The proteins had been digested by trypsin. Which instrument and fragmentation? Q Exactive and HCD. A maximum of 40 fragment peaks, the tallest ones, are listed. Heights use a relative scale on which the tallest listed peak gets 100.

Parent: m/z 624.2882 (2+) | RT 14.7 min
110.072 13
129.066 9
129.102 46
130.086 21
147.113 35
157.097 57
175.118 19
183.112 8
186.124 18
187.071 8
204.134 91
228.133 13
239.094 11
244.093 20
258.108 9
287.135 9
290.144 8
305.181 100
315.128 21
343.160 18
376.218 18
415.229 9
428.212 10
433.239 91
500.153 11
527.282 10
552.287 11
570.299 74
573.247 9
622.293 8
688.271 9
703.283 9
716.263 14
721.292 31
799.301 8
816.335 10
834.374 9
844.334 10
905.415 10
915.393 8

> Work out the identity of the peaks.
147.113 → y(1) +K
204.134 → y(2) +G
305.181 → y(3) +T
376.218 → y(4) +A
433.239 → y(5) +G
570.299 → y(6) +H
721.292 → y(7) +C[+47.9847]
834.374 → y(8) +L
905.415 → y(9) +A
157.097 → b(2) +VG
228.133 → b(3) +A
343.160 → b(4) +D
527.282 → b(6) +AL
130.086 → y(1)-NH3
186.124 → y(2)-H2O
415.229 → y(5)-H2O
552.287 → y(6)-H2O
703.283 → y(7)-H2O
129.102 → a(2)
129.066 → int GA
187.071 → int AD
244.093 → int GAD
258.108 → int ADA
287.135 → int GATG
315.128 → int GADA
110.072 → imm(H)

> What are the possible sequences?
1. VGADALC[+47.9847]HGATGK: 90%

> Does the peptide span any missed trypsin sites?
Missed cleavages: none.

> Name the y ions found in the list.
y1, y2, y3, y4, y5, y6, y7, y8 and y9.

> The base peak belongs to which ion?
Ion y(3) is the peak at m/z 305.181: the last 3 residues (TGK), charge 1+.